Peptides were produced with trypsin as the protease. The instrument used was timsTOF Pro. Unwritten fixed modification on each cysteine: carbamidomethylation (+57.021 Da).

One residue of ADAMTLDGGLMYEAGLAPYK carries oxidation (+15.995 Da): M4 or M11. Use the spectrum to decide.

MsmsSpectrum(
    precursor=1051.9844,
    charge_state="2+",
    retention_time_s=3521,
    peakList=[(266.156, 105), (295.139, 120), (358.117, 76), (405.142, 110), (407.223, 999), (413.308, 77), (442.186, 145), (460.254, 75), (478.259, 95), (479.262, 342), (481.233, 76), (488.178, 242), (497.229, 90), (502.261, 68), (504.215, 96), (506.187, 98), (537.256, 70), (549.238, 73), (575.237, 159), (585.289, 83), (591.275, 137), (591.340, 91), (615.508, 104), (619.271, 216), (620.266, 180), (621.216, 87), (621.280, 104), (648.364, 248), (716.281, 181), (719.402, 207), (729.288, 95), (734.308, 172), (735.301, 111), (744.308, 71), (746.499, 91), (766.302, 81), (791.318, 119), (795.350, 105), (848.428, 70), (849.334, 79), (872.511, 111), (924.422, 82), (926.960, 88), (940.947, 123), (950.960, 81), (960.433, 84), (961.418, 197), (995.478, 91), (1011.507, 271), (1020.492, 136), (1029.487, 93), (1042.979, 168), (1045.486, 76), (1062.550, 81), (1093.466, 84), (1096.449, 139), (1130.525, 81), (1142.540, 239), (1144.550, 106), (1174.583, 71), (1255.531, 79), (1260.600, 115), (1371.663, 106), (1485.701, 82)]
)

The site that agrees with b6 at 619.271, b10 at 961.418 and y10 at 1142.540 is M4 and not M11. site: M4 | peptide: ADAM(+15.99)TLDGGLMYEAGLAPYK.

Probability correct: 99%
Identified fragments:
m/z 405.142: b4
m/z 407.223: y3
m/z 442.186: b5-CH4SO
m/z 460.254: y4-H2O
m/z 478.259: y4
m/z 488.178: b5-H2O
m/z 506.187: b5
m/z 591.275: a6
m/z 591.340: y5
m/z 619.271: b6
m/z 648.364: y6
m/z 716.281: b7-H2O
m/z 719.402: y7
m/z 734.308: b7
m/z 791.318: b8
m/z 848.428: y8
m/z 961.418: b10
m/z 1011.507: y9
m/z 1042.979: precursor-H2O²⁺
m/z 1142.540: y10
m/z 1255.531: b12